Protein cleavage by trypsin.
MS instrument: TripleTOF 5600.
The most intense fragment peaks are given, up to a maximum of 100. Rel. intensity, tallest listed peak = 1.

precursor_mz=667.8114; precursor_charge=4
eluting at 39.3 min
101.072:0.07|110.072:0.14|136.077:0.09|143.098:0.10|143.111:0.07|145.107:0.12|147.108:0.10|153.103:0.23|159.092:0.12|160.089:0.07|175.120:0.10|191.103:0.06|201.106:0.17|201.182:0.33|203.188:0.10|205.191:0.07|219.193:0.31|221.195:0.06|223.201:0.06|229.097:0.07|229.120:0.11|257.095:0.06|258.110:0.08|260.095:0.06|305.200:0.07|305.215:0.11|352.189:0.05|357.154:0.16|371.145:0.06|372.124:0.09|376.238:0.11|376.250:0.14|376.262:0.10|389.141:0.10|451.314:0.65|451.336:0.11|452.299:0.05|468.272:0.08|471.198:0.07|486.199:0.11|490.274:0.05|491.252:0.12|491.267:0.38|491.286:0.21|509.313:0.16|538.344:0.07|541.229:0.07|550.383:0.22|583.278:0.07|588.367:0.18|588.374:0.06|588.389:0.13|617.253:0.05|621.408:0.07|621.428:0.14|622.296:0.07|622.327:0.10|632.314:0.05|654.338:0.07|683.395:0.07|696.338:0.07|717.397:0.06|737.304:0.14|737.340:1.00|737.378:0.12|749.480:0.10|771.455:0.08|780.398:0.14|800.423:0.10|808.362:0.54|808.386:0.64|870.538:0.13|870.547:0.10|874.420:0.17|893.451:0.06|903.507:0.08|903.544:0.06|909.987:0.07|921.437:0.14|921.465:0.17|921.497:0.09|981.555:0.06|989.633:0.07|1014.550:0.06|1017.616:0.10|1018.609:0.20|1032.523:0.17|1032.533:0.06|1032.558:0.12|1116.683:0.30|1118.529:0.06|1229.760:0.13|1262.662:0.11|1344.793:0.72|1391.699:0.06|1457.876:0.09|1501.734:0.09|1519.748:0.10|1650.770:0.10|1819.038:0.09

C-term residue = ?
K, lysine.

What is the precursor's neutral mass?
With 1.00728 as the proton mass, (m/z − 1.00728) × 4 = 2667.216 Da.

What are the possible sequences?
(+304.21)-ADMDALPMQEMVEWEHK(+304.21) (very strong, 99%)

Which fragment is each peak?
451.314: y1
588.374: y2
717.397: y3
903.507: y4
1032.533: y5
1262.662: y7
1391.699: y8
696.338: y8++
1519.748: y9
1650.770: y10
874.420: y11++
583.278: y11+++
376.250: b1
491.267: b2
622.327: b3
737.340: b4
808.386: b5
921.465: b6
1014.550: y5-H2O
1501.734: y9-H2O
357.154: int. PMQ
389.141: int. MQE
486.199: int. PMQE
101.072: immonium Q
110.072: immonium H
159.092: immonium W
305.215: intact tag
Looks chimeric with: (+304.21)-RQPALFVIDITSGDVQAVK(+304.21)/4 at m/z 667.12, with y2 550.383, y3 621.428, y4 749.480, b5 870.538, b6 1017.616, b7 1116.683, b8 1229.760, b9 1344.793, b10 1457.876